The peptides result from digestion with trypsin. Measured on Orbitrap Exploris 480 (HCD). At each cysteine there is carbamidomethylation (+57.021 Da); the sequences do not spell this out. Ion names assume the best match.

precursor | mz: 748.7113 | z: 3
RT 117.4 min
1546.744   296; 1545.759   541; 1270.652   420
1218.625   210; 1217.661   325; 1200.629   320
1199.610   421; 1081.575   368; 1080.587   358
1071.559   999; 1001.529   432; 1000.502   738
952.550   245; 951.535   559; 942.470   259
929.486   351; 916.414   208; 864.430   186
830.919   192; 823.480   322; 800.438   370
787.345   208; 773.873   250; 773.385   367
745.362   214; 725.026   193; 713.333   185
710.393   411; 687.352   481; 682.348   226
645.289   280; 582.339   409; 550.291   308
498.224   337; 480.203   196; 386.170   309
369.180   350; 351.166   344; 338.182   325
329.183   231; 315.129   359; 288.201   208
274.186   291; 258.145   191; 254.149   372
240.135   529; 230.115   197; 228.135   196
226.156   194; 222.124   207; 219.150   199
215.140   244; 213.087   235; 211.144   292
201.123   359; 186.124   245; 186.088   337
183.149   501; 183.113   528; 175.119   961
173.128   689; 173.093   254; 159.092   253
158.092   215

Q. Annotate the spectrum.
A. 175.119 -> y1 | 274.186 -> y2 | 550.291 -> y4 | 687.352 -> y5 | 800.438 -> y6 | 929.486 -> y7 | 1000.502 -> y8 | 1071.559 -> y9 | 1199.610 -> y10 | 1270.652 -> y11 | 1545.759 -> y14 | 773.385 -> y14++ | 201.123 -> b2 | 329.183 -> b4 | 158.092 -> y1-NH3 | 183.113 -> b2-H2O | 254.149 -> b3-H2O | 682.348 -> b7-NH3 | 173.128 -> a2 | 173.093 -> int(TA) | 186.088 -> int(GQ) | 230.115 -> int(TAG) | 240.135 -> int(IGS-H2O) | 258.145 -> int(IGS) | 315.129 -> int(GQE)

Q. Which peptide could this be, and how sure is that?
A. VTAGQEIGSMAQAAELHFEVR
Match confidence: very likely, 90%